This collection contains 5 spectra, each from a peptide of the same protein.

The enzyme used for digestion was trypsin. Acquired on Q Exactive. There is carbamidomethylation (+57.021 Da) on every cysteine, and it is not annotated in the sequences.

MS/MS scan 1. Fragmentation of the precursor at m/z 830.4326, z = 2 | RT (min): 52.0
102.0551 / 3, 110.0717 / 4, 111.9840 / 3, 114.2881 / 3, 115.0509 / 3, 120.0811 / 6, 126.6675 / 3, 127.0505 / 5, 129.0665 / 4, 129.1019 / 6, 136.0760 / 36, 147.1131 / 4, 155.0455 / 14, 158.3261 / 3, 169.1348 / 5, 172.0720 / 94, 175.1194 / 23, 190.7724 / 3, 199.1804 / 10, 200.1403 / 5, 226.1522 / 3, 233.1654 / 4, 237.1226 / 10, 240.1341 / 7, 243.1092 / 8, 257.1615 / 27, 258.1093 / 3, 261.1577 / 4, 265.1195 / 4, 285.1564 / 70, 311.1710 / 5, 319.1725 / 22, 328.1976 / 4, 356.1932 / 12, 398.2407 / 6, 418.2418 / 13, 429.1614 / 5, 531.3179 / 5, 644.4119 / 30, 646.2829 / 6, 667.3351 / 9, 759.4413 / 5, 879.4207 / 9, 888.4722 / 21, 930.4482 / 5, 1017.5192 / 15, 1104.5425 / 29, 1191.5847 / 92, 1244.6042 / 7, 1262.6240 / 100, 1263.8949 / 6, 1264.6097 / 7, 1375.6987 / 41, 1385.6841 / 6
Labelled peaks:
imm(E): 102.0551
b2-NH3: 155.0455
b2: 172.0720
y1: 175.1194
a3: 257.1615
b3: 285.1564
y3: 319.1725
b4: 398.2407
y4: 418.2418
y6: 644.4119
y7: 759.4413
y8: 888.4722
y9: 1017.5192
y10: 1104.5425
y11: 1191.5847
y12-H2O: 1244.6042
y12: 1262.6240
y13: 1375.6987
Top hit: GNIIASSEEDLIVGSR (prob. 0.99)

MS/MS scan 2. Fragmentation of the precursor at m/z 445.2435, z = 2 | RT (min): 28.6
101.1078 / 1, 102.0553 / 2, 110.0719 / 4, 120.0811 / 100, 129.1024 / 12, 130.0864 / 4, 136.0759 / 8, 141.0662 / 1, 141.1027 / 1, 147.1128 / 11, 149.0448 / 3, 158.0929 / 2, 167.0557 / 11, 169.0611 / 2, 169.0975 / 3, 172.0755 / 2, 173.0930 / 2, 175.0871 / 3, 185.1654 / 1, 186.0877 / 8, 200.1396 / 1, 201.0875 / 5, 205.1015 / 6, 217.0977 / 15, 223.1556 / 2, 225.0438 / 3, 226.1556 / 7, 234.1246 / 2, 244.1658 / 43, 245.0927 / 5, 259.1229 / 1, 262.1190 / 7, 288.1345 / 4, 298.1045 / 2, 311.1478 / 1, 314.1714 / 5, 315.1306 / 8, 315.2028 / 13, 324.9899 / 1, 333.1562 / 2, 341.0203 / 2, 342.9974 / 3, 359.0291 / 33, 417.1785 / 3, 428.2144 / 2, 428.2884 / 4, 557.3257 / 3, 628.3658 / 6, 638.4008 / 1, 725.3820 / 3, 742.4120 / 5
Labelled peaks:
imm(K): 101.1078
imm(E): 102.0553
imm(F): 120.0811
y1-H2O: 129.1024
y1-NH3: 130.0864
internal AP-CO: 141.1027
y1: 147.1128
internal NA-CO: 158.0929
internal AP: 169.0975
internal AE-CO: 173.0930
internal NA: 186.0877
internal AE: 201.0875
y2-H2O: 226.1556
a2: 234.1246
y2: 244.1658
b2-NH3: 245.0927
b2: 262.1190
internal AEI: 314.1714
internal NAE: 315.1306
y3: 315.2028
b3: 333.1562
internal NAEI: 428.2144
y4: 428.2884
y5: 557.3257
y6: 628.3658
y7-NH3: 725.3820
y7: 742.4120
Top hit: FNAEIAPK (prob. 0.99)

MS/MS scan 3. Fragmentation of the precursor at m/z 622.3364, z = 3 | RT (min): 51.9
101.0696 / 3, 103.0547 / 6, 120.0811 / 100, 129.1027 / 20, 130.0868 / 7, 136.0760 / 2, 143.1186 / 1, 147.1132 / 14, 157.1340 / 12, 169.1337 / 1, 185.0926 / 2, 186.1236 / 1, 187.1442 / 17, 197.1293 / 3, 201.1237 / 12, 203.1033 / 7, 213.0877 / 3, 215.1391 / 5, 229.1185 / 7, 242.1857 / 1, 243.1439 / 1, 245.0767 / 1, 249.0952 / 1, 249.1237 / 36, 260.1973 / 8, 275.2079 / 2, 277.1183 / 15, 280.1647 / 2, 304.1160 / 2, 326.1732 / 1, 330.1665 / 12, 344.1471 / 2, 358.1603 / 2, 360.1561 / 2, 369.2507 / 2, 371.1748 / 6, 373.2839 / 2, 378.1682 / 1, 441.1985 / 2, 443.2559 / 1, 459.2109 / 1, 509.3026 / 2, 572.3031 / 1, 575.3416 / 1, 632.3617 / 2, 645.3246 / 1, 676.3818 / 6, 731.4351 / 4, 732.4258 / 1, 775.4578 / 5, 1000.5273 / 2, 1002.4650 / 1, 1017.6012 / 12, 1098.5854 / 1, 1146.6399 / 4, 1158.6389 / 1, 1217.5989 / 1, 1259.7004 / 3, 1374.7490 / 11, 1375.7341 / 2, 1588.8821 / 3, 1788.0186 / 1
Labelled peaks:
imm(F): 120.0811
y1-H2O: 129.1027
y1-NH3: 130.0868
y1: 147.1132
internal GK: 186.1236
y3 2+: 187.1442
internal TI-H2O: 197.1293
internal VT: 201.1237
internal TI: 215.1391
internal ID: 229.1185
y2-H2O: 242.1857
internal GGK: 243.1439
a2: 249.1237
y2: 260.1973
b2: 277.1183
internal TSD: 304.1160
internal TID: 330.1665
internal DLE: 358.1603
b3-H2O: 360.1561
y3: 373.2839
b3: 378.1682
internal ETID: 459.2109
y10 2+: 509.3026
y5: 575.3416
y6: 676.3818
y7: 775.4578
y10: 1017.6012
y11: 1146.6399
y13: 1374.7490
y15: 1588.8821
Top hit: FETIDLEGGKVTSDILK (prob. 0.99)

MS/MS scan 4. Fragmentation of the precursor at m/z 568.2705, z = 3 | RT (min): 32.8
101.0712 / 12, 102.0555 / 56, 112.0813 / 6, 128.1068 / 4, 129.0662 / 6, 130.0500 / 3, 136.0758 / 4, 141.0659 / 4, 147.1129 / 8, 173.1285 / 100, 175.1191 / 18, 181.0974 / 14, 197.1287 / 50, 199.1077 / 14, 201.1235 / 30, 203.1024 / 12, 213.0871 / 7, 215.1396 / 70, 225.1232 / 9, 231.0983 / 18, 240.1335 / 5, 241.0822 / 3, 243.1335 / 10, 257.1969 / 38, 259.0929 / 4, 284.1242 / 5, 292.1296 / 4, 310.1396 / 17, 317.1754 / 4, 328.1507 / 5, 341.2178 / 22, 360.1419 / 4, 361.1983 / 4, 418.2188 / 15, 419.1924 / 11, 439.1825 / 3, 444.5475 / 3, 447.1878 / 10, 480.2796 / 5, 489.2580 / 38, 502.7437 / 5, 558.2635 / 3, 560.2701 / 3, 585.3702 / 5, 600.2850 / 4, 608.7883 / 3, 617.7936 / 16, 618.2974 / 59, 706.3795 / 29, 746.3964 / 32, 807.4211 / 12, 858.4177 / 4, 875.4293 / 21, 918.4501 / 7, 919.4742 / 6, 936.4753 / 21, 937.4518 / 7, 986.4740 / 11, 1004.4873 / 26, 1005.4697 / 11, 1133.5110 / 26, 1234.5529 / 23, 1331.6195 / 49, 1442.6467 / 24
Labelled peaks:
internal AG-CO: 101.0712
a1: 102.0555
internal AG: 129.0662
y1: 175.1191
internal PT-H2O: 181.0974
internal PT: 199.1077
internal TE-CO: 203.1024
internal TE-H2O: 213.0871
a2: 215.1396
b2-H2O: 225.1232
internal TE: 231.0983
internal EE-H2O: 241.0822
b2: 243.1335
internal EE: 259.0929
internal EPT-H2O: 310.1396
internal EPT: 328.1507
internal TEE: 360.1419
y2: 361.1983
y3: 418.2188
y11 3+: 444.5475
y4: 489.2580
y8 2+: 502.7437
y9-H2O 2+: 558.2635
y5-H2O: 600.2850
y10-H2O 2+: 608.7883
y10 2+: 617.7936
y5: 618.2974
y6: 746.3964
y7-NH3: 858.4177
y7: 875.4293
y8-H2O: 986.4740
y8: 1004.4873
y9: 1133.5110
y10: 1234.5529
y11: 1331.6195
y12-H2O: 1442.6467
Top hit: ELEPTEEEKEAGWR (prob. 0.99)

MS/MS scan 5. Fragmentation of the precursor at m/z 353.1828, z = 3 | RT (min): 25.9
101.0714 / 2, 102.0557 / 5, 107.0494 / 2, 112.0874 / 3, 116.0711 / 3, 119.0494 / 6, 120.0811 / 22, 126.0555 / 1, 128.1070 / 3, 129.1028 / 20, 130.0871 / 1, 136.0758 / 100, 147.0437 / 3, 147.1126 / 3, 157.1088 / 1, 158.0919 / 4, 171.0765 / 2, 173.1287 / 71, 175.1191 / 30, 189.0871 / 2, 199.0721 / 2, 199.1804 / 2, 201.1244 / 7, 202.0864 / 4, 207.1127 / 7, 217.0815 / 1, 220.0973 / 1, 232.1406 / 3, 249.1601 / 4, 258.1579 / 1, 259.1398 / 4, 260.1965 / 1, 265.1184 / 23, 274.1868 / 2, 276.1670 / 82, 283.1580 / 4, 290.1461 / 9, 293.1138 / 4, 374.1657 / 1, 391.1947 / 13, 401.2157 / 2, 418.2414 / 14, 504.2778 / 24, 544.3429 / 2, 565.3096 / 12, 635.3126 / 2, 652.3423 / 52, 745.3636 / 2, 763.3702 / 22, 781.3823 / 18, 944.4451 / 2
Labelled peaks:
imm(E): 102.0557
imm(R-NH3): 112.0874
imm(F): 120.0811
imm(Y): 136.0758
y1-H2O: 157.1088
y1-NH3: 158.0919
y1: 175.1191
internal ES-CO: 189.0871
internal ES-H2O: 199.0721
internal ES: 217.0815
a2: 249.1601
internal YE-CO: 265.1184
y4 2+: 283.1580
y2: 290.1461
internal YE: 293.1138
y6 2+: 391.1947
y3-NH3: 401.2157
y3: 418.2414
y4: 565.3096
y5-NH3: 635.3126
y5: 652.3423
y6-H2O: 763.3702
y6: 781.3823
y7: 944.4451
Top hit: LYESFKDR (prob. 0.99)

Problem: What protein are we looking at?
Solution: Thioredoxin domain-containing protein (TPE_2389, S6A1R6, Treponema pedis).

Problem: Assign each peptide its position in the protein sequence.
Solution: ELEPTEEEKEAGWR (28-41), FNAEIAPK (114-121), FETIDLEGGKVTSDILK (215-231), LYESFKDR (258-265), GNIIASSEEDLIVGSR (327-342).

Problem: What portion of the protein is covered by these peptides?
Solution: Coverage by residue: 63 of 360 (18%).